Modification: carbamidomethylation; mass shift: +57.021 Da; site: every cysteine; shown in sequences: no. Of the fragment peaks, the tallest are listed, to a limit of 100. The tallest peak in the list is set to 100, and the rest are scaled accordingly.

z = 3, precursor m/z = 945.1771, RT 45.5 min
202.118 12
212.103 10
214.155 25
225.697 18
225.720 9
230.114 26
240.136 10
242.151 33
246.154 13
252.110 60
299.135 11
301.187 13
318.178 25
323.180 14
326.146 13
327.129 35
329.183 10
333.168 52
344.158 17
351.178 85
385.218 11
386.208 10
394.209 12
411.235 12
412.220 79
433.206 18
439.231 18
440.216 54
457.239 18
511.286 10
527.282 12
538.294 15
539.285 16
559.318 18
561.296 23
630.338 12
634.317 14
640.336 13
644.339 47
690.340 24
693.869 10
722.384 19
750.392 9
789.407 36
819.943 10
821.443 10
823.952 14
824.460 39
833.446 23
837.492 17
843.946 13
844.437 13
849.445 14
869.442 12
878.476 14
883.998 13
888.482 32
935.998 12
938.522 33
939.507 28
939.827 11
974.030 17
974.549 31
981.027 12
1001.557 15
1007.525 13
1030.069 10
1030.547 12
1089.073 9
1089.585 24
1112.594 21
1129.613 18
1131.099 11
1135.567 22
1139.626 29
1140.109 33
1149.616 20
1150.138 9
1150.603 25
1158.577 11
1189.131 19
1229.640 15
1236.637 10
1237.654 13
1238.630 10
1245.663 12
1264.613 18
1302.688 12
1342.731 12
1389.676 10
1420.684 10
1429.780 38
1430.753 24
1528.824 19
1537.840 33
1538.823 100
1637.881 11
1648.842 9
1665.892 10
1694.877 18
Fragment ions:
y3	318.178
y4	433.206
y5	561.296
y6	690.340
y7	789.407
y8	888.482
y9	1001.557
y10	1129.613
y12	1342.731
y13	1429.780
y14	1528.824
y15	1665.892
y15 2+	833.446
y17 2+	938.522
y18 2+	974.030
y20 2+	1089.073
y21 2+	1139.626
y22 2+	1189.131
y23 2+	1245.663
y25 2+	1302.688
b2	230.114
b4	344.158
b5	457.239
y7-H2O 2+	386.208
y10-NH3	1112.594
y15-NH3	1648.842
y15-H2O 2+	824.460
y21-NH3 2+	1131.099
b2-H2O	212.103
b4-H2O	326.146
b4-NH3	327.129
b5-H2O	439.231
b5-NH3	440.216
b6-H2O	538.294
b6-NH3	539.285
b7-NH3	640.336
b9-H2O	869.442
b12-H2O	1150.603
b13-H2O 2+	644.339
b14-H2O 2+	693.869
b17-H2O 2+	843.946
b17-NH3 2+	844.437
a2	202.118
prec-NH3 3+	939.507
int. QL-CO	214.155
int. QL	242.151
int. TGGI	329.183
Top hit: QTGGIVTTEAPIHVSNVQLVVEKDGNK
Confidence: firm
Modifications: none
Elemental formula: C122H205N35O42
Theoretical neutral mass: 2832.4981 Da
Precursor error: +4.0 ppm
Intensity explained: 48%
Cleavages seen: 19 of 26
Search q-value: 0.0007
Measured neutral mass: 2832.509 Da
Order not fixed by the main ion series: Q1-T2, T8-E9, P11-I12, N16-V17, G25-K27

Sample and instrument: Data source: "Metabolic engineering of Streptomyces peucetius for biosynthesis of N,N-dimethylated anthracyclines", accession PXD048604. The sample was sourced from Streptomyces peucetius subsp. caesius. The industrial Streptomyces peucetius strain G001 was engineered with aclarubicin and rhodomycin pathway genes and a dnrS deletion to produce N,N-dimethylated anthracyclines. Label-free quantitative proteomics of the engineered strain MAG304, grown in E1 medium and harvested after 2, 3 or 4 days, was used to check whether the P450 DoxA is abundant enough. The sample was digested using trypsin. The instrument was Q Exactive HF, and the fragmentation method was HCD.